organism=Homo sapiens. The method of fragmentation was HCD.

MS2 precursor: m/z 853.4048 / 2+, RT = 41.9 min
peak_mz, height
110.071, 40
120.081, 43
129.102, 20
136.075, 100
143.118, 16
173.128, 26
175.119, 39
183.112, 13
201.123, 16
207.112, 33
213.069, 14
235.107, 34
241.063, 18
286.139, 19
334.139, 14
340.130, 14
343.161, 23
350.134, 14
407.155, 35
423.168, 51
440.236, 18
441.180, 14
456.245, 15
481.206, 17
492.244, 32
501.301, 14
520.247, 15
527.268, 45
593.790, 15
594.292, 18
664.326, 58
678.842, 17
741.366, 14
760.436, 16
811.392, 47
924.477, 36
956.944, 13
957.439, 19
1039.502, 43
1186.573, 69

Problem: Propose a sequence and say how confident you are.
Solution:
1. YADGIFDLFHSGHAR 99%

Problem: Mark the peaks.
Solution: {"imm H": 110.071, "imm F": 120.081, "imm Y": 136.075, "y1": 175.119, "a2": 207.112, "b2": 235.107, "int DGI": 286.139, "b3": 350.134, "b4": 407.155, "y4": 440.236, "y5": 527.268, "y10²⁺": 593.790, "y10²⁺ 13C": 594.292, "y6": 664.326, "y12²⁺": 678.842, "y7": 811.392, "y8": 924.477, "y9": 1039.502, "y10": 1186.573}